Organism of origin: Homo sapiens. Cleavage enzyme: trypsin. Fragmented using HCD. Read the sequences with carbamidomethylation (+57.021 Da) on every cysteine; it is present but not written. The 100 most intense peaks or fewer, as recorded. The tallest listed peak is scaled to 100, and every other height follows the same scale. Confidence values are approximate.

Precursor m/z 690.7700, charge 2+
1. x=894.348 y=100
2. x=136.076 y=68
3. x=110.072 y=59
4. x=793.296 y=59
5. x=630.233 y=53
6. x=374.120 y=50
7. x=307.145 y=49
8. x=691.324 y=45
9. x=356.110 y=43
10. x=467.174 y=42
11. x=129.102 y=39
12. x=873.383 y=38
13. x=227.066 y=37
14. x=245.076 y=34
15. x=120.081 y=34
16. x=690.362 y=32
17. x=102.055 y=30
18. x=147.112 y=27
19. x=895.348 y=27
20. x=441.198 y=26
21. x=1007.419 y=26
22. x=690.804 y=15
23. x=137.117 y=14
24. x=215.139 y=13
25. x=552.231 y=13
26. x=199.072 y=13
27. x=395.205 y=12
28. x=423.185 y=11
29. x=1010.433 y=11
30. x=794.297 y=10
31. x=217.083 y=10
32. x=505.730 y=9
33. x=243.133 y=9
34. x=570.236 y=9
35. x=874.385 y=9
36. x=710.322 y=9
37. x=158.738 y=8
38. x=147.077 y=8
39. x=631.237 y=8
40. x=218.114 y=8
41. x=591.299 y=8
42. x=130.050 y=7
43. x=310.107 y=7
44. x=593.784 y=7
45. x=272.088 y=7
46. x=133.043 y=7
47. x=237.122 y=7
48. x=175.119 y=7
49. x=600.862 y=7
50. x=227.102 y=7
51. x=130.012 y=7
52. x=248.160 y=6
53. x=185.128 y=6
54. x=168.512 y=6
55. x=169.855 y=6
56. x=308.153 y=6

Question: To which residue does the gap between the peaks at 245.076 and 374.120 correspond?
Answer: The interval measures 129.044 and matches glutamate (E), residue mass 129.043.

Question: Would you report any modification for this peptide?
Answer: Yes (deamidation on N2).

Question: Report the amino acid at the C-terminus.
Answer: Lysine, K.

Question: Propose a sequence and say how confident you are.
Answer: EN(deam)ELTYYCCK
Est. probability: 0.90

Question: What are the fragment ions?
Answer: 894.348: y6, 136.076: imm Y, 793.296: y5, 630.233: y4, 374.120: b3, 307.145: y2, 356.110: b3-H2O, 467.174: y3, 129.102: y1-H2O, 227.066: b2-H2O, 245.076: b2, 102.055: a1, 147.112: y1, 895.348: y6 13C, 1007.419: y7, 215.139: internal-LT, 794.297: y5 13C, 217.083: a2, 243.133: internal-EL, 570.236: b5-H2O, 631.237: y4 13C, 133.043: imm C(cam)